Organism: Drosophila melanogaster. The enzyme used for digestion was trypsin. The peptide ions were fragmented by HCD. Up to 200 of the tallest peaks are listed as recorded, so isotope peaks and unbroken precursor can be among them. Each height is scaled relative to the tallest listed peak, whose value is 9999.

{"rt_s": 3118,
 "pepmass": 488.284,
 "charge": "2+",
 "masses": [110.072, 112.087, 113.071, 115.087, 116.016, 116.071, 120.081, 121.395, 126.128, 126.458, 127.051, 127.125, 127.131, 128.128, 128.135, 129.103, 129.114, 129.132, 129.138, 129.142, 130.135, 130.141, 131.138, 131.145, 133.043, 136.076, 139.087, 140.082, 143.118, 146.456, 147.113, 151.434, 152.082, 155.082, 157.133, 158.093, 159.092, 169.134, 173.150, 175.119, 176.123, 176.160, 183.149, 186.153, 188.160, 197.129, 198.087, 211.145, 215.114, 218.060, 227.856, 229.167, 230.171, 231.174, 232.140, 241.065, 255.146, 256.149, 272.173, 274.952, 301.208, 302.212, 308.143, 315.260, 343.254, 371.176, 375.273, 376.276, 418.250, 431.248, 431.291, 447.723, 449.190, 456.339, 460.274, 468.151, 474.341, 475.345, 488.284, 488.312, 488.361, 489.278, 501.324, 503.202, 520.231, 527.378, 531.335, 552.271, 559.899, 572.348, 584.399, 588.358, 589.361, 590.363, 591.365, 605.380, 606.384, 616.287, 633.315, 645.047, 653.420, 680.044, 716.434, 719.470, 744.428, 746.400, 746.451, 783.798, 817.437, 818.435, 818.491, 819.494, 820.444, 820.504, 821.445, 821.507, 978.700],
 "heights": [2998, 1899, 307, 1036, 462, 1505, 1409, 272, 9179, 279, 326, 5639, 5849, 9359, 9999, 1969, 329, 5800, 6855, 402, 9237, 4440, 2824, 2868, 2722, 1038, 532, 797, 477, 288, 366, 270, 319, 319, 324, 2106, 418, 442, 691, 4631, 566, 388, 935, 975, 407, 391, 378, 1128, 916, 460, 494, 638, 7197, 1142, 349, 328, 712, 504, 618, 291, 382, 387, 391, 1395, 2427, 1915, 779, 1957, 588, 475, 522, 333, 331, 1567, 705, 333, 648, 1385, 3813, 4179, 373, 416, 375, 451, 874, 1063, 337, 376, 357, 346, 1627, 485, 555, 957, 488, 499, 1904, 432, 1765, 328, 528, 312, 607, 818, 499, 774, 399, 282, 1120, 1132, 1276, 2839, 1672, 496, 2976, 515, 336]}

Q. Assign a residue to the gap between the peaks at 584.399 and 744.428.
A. It works out to 160.029, which fits cysteine (C) with carbamidomethylation (residue mass 160.031).

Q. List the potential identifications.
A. [TMT6plex]-LLAGC[Carbamidomethyl]GR [95%]

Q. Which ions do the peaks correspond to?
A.
112.087,Imm-R-NH3
126.128,reporter ion
127.125,reporter ion
127.131,reporter ion
128.128,reporter ion
128.135,reporter ion
129.114,Imm-R
129.132,reporter ion
129.138,reporter ion
129.142,reporter ion
130.135,reporter ion
130.141,reporter ion
131.138,reporter ion
131.145,reporter ion
133.043,Imm-C(cam)
158.093,y1-NH3
175.119,y1
176.123,y1 iso1
215.114,y2-NH3
230.171,tag ion
231.174,tag ion iso1
232.140,y2
315.260,a1
343.254,b1
449.190,y4
456.339,b2
488.284,precursor++
503.202,y5-NH3
520.231,y5
527.378,b3
584.399,b4
616.287,y6-NH3
633.315,y6
716.434,a5
744.428,b5